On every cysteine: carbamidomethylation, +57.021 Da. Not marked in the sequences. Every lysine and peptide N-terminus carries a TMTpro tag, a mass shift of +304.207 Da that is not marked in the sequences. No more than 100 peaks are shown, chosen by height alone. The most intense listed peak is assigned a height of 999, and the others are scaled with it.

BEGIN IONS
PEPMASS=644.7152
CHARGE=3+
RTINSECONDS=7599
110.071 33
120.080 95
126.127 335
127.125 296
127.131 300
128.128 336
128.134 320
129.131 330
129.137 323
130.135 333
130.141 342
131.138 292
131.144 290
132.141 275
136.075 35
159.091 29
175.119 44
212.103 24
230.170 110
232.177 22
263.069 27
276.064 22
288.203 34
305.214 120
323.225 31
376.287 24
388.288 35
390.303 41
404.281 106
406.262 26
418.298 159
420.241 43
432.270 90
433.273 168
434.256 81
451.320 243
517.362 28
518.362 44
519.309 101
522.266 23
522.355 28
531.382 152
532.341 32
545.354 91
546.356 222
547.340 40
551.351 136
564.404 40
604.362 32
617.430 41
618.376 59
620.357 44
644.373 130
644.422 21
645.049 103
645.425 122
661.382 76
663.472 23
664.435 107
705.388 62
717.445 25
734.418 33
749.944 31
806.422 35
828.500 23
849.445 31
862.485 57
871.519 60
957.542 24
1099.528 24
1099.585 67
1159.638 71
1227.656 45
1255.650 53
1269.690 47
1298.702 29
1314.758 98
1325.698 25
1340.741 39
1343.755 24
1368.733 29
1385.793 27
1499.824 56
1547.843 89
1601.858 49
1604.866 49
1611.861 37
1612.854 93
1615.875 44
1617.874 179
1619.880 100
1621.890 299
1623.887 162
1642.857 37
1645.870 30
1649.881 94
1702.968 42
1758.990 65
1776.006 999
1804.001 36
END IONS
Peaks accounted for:
120.080,imm. F
126.127,reporter ion
127.125,reporter ion
127.131,reporter ion
128.128,reporter ion
128.134,reporter ion
129.131,reporter ion
129.137,reporter ion
130.135,reporter ion
130.141,reporter ion
131.138,reporter ion
131.144,reporter ion
132.141,reporter ion
305.214,intact tag
406.262,a(1)
434.256,b(1)
451.320,y(1)
547.340,b(2)
564.404,y(2)
618.376,b(3)
749.944,y(10)(2+)
1227.656,a(8)
1255.650,b(8)
1314.758,y(8)
1340.741,a(9)
1368.733,b(9)
1385.793,y(9)
Best candidate: ELAPLFEELIK and a sodium ion in place of a proton (+21.982 Da), position not fixed by the fragments (prob. 0.40); or another sequence or form (prob. 0.60)
Precursor neutral mass: 1931.124 Da

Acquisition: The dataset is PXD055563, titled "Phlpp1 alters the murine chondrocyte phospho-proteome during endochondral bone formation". The sample was prepared from Mus musculus. Sample details: material: chondrocytes; extract: total protein (unenriched); fraction: 09. For digestion, trypsin was used. Instrument | Orbitrap Fusion Lumos.